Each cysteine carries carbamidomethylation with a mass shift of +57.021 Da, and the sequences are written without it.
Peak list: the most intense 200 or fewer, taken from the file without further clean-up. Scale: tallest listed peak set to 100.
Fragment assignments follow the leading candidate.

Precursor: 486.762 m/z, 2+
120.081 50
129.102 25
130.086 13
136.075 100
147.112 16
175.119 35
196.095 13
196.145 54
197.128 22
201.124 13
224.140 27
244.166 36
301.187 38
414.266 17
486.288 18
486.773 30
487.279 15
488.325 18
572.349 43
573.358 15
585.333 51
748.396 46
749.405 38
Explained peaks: [(129.102, "y1-H2O"), (130.086, "y1-NH3"), (136.075, "imm(Y)"), (147.112, "y1"), (197.128, "a2"), (244.166, "y2"), (301.187, "y3"), (414.266, "y4"), (585.333, "y6"), (748.396, "y7"), (749.405, "y7 13C")]
Best hit: [Gln->pyro-Glu]-QLYGNLGPK
Assignment confidence: near certain
Modifications: cyclisation to pyroglutamate on the N-terminus; Chemical formula: C45H69N11O13; Monoisotopic mass: 971.5076 Da; Matched intensity: 55%; Bond coverage: 6 of 8; Observed mass: 971.509 Da; Order taken from the database: Q1-L2, G4-N5

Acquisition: Species of origin: Olea europaea subsp. europaea. The study develops a workflow to analyse proteins and metabolites secreted by olive embryogenic cultures into their liquid conditioned medium, to explore factors affecting somatic embryogenesis competence. Secreted proteins were concentrated by lyophilization, precipitated, and identified by LC-MS/MS, while metabolites were profiled by NMR against fresh control medium. Recorded for this sample: strain: cultivar Galega vulgar, embryogenic line; material: conditioned culture medium (secretome). The peptides result from digestion with trypsin. Instrument of acquisition: Orbitrap Exploris 240.